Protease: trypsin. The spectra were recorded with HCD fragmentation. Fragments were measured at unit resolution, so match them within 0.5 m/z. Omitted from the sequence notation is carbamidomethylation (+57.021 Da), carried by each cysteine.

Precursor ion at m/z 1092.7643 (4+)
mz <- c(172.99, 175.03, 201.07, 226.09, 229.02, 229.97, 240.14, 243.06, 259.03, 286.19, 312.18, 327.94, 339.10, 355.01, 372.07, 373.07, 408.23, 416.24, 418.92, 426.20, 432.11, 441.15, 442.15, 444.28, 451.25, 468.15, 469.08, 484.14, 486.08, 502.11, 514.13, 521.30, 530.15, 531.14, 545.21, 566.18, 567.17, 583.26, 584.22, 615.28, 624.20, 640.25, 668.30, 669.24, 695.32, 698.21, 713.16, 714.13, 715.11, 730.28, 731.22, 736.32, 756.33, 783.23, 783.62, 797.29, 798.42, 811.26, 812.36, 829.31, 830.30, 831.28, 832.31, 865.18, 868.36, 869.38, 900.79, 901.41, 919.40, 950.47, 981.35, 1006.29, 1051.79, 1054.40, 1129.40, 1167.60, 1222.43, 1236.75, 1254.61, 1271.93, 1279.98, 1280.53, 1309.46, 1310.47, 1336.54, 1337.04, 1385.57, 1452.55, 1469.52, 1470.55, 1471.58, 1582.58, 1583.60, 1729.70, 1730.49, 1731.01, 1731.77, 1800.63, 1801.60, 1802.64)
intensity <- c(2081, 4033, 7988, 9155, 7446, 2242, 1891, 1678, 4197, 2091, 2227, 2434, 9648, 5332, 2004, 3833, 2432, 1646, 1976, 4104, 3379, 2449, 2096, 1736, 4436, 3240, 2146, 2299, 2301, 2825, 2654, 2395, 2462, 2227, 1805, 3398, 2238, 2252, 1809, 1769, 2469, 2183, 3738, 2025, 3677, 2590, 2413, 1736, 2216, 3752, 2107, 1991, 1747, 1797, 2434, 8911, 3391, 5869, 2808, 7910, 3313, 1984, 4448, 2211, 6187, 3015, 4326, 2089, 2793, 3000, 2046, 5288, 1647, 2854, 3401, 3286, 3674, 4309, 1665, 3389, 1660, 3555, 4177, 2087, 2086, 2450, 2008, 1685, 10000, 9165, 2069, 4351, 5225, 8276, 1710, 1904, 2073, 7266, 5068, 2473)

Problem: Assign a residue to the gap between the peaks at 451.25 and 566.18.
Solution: The separation is 114.93, consistent with aspartate (D) at residue mass 115.03.

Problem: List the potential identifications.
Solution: DLGSIDEVPQISLEEALSSQEVEVAFICSESSSHEDYIR
Reliability: confident

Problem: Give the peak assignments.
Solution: y1 175.03 | a2 201.07 | y3(2+) 226.09 | b2 229.02 | b3 286.19 | b4 373.07 | y3 451.25 | b5-H2O 468.15 | b5 486.08 | y4 566.18 | b6-H2O 583.26 | y5 695.32 | b7 730.28 | b7 iso1 731.22 | b8-H2O 811.26 | b8-H2O iso1 812.36 | b8 829.31 | b8 iso1 830.30 | y6 832.31 | y15(2+) 900.79 | y7 919.40 | y16(2+) 950.47 | y8 1006.29 | b10 1054.40 | y19(2+) 1129.40 | b11 1167.60 | y10 1222.43 | y21(2+) 1236.75 | b12 1254.61 | y22(2+) 1280.53 | y11 1309.46 | y11 iso1 1310.47 | y23(2+) 1337.04 | y12-NH3 1452.55 | y12 1469.52 | y12 iso1 1470.55 | y13 1582.58 | y13 iso1 1583.60 | y14 1729.70 | y15 1800.63 | y15 iso1 1801.60

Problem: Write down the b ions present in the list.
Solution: b2, b3, b4, b5, b7, b8, b10, b11 and b12.

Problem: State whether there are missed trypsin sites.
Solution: The peptide contains none.